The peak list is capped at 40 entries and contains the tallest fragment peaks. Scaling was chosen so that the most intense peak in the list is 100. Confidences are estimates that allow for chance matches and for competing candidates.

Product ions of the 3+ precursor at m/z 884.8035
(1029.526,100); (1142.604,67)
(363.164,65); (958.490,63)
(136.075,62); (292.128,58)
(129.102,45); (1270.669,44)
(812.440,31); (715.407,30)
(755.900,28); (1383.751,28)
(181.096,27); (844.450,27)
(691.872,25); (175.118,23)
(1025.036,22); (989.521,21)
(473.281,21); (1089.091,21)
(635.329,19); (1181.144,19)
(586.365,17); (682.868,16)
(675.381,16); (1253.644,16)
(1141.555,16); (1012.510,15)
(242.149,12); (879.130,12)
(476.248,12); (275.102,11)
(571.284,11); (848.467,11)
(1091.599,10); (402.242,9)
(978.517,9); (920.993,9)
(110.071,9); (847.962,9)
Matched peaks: {"immonium H": 110.07, "immonium Y": 136.08, "y1": 175.12, "internal LQ": 242.15, "b2-NH3": 275.10, "b2": 292.13, "b3": 363.16, "y3": 402.24, "y4": 473.28, "b4": 476.25, "b10(2+)": 571.28, "y5": 586.37, "b11(2+)": 635.33, "b6": 675.38, "b12-H2O(2+)": 682.87, "b12(2+)": 691.87, "y6": 715.41, "b13(2+)": 755.90, "b7": 812.44, "y7": 844.45, "b15(2+)": 847.96, "b15(2+) M+1": 848.47, "precursor-NH3(3+)": 879.13, "y16(2+)": 920.99, "y8": 958.49, "y17(2+)": 989.52, "b9": 1012.51, "y18(2+)": 1025.04, "y9": 1029.53, "y19(2+)": 1089.09, "b10": 1141.56, "y10": 1142.60, "y21(2+)": 1181.14, "y11-NH3": 1253.64, "y11": 1270.67, "y12": 1383.75}
Peptide call: YQALKAHAEEKLQLANEEIAQVR 0.99
Modifications: none
Chemical formula: C116H190N34O37
Calculated mass: 2651.4031 Da
Matched intensity: 91%
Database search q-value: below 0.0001
Measured neutral mass: 2651.389 Da
Order taken from the database: Y1-Q2, A8-E9, Q21-V22

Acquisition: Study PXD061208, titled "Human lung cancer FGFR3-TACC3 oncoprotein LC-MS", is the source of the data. Sample: Homo sapiens. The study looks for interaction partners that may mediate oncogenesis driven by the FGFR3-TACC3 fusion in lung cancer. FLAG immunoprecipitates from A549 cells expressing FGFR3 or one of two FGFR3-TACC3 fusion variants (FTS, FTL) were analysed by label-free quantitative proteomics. Conditions of this sample: strain: A549; material: cell lysate immunoprecipitate; extract: anti-FLAG immunoprecipitation. The protease used was trypsin. The measurements used Orbitrap Exploris 480 as the mass spectrometer and HCD for fragmentation.